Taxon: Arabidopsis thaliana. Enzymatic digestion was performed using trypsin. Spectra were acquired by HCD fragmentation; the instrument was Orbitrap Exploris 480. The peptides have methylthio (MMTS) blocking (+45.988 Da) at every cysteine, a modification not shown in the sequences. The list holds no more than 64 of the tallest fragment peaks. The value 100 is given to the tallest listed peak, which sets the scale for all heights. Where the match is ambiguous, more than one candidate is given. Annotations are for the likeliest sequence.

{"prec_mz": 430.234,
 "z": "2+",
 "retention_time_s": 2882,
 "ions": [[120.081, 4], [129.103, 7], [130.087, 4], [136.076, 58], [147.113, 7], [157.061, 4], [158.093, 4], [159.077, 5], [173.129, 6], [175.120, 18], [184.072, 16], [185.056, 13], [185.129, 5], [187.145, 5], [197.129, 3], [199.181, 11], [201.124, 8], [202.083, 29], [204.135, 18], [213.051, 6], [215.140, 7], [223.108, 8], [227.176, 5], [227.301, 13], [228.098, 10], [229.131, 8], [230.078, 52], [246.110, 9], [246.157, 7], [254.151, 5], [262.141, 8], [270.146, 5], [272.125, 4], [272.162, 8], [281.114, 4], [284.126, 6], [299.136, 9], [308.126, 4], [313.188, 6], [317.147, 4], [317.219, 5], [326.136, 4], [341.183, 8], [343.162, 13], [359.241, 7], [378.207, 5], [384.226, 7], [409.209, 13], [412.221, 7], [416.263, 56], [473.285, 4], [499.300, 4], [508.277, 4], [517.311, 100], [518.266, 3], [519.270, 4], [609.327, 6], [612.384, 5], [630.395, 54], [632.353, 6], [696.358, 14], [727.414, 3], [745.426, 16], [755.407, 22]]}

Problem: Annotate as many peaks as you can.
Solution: 175.120 [y1+]; 246.157 [y2+]; 359.241 [y3+]; 416.263 [y4+]; 517.311 [y5+]; 630.395 [y6+]; 745.426 [y7+]; 230.078 [b2+]; 343.162 [b3+]; 158.093 [y1-NH3+]; 229.131 [y2-NH3+]; 499.300 [y5-H2O+]; 612.384 [y6-H2O+]; 727.414 [y7-H2O+]; 213.051 [b2-NH3+]; 326.136 [b3-NH3+]; 202.083 [a2+]; 159.077 [internal-TG]; 185.129 [internal-LA]; 187.145 [internal-LT-CO]; 197.129 [internal-LT-H2O]; 215.140 [internal-LT]; 254.151 [internal-LTG-H2O]; 272.162 [internal-LTG]

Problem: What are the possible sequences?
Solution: NDLTGLAR
How sure: 0.99
Next best: none

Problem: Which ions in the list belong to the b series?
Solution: b2 and b3.

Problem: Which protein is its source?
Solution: V-type proton ATPase subunit D (VHA-D, Q9XGM1), residues 121 to 128.